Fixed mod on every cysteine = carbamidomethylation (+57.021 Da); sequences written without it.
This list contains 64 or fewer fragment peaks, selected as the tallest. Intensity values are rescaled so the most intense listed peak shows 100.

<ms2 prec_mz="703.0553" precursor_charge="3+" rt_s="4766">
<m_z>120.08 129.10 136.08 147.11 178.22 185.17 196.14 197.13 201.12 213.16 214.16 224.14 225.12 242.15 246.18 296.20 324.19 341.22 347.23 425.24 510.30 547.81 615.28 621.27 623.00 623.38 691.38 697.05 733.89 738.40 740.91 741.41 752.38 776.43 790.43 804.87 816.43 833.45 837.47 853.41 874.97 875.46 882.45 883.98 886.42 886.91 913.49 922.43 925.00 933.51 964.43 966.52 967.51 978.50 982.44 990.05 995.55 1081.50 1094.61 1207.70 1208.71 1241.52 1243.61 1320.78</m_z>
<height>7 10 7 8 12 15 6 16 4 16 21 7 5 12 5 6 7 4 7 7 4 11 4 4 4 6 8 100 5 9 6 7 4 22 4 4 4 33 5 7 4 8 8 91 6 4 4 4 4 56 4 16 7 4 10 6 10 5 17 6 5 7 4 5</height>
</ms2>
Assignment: QLVTNACLIKEVDIYTVK
Probability: 0.99
Modified residues: only the fixed ones
Theoretical neutral mass: 2106.1395 Da
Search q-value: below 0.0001
Protein match: Protein arginine N-methyltransferase 1 (Prmt1, Q9JIF0)
Taxon: Mus musculus
Stretches of unproven order: none
Ion assignments: 129.10 y1-18, 136.08 immonium Y, 147.11 y1, 185.17 LV-28 internal, 201.12 VT internal, 213.16 LV internal, 214.16 a2, 224.14 b2-18, 225.12 b2-17, 242.15 b2, 246.18 y2, 324.19 b3-17, 341.22 b3, 347.23 y3, 425.24 b4-17, 510.30 y4, 547.81 y9^2+, 623.38 y5, 697.05 precursor-18^3+, 733.89 b13-18^2+, 738.40 y6, 740.91 y12^2+, 741.41 y12^2+ isotope, 776.43 y13^2+, 790.43 b14-18^2+, 833.45 y14^2+, 837.47 y7, 874.97 y15-18^2+, 875.46 y15-17^2+, 882.45 b8-18, 883.98 y15^2+, 925.00 y16-17^2+, 933.51 y16^2+, 966.52 y8, 990.05 y17^2+, 995.55 b9-18, 1094.61 y9, 1207.70 y10, 1320.78 y11

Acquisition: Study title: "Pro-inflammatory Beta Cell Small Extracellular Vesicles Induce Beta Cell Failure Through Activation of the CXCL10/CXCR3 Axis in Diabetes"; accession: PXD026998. This one is from Mus musculus. Peptides were generated by digestion with trypsin. Measured on Orbitrap Fusion Lumos (HCD).